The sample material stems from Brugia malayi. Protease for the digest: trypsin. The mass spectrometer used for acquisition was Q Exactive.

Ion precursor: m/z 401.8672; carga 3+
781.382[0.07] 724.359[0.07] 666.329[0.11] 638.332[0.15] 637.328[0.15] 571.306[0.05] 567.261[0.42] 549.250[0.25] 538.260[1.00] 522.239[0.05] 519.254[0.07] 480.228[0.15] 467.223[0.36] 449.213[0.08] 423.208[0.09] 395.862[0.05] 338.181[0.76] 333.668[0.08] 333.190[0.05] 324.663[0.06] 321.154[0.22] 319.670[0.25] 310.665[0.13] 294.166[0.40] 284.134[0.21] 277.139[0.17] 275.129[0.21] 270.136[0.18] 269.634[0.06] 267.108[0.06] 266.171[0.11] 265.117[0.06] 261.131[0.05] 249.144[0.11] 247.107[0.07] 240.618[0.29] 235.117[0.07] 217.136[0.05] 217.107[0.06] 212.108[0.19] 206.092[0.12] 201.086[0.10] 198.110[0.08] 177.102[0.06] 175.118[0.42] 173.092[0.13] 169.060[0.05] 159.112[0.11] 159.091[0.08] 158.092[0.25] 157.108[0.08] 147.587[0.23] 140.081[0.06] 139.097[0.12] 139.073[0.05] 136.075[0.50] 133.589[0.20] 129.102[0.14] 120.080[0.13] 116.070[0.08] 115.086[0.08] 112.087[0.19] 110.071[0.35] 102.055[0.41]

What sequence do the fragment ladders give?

The 3+ precursor ion, m/z 401.8672, has neutral mass 1202.580 Da.

The y series is read from the C-terminus and starts from water plus a proton (19.018):
y1 175.118: +156.100 = R
y2 338.181: +163.063 = Y
y3 467.223: +129.042 = E
y4 538.260: +71.037 = A
y5 637.328: +99.068 = V
y6 724.359: +87.031 = S
y7 781.382: +57.023 = G
What is left from the last y ion to MH+: 422.21 = residues left unassigned

Here is the b series, read from the N-terminus and starting from a proton (1.007):
b2 294.166: +293.159 = a gap, perhaps H + R
b3 423.208: +129.042 = E
b4 480.228: +57.020 = G
b5 567.261: +87.033 = S
b6 666.329: +99.068 = V

Reading, N- to C-terminus: [293.159]EGSVAEYR (unresolved stretches are given as masses).

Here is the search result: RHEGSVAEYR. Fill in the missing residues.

RH weighs 293.160, for the gap of 293.159.
Peptide mass: 1202.579 Da (calculated).

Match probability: 0.99
Fragment annotation: 175.12 is y1, 338.18 is y2, 467.22 is y3, 538.26 is y4, 269.63 is y4^2, 637.33 is y5, 724.36 is y6, 781.38 is y7, 261.13 is y7^3, 294.17 is b2, 147.59 is b2^2, 423.21 is b3, 212.11 is b3^2, 480.23 is b4, 240.62 is b4^2, 567.26 is b5, 284.13 is b5^2, 666.33 is b6, 333.67 is b6^2, 157.11 is y1-H2O, 158.09 is y1-NH3, 321.15 is y2-NH3, 449.21 is y3-H2O, 277.14 is b2-NH3, 139.07 is b2-NH3^2, 549.25 is b5-H2O, 275.13 is b5-H2O^2, 324.66 is b6-H2O^2, 266.17 is a2, 638.33 is a6, 395.86 is prec-H2O^3, 173.09 is int(AE-CO), 201.09 is int(AE), 267.11 is int(HE), 102.06 is Imm-E, 110.07 is Imm-H, 112.09 is Imm-R-NH3, 136.08 is Imm-Y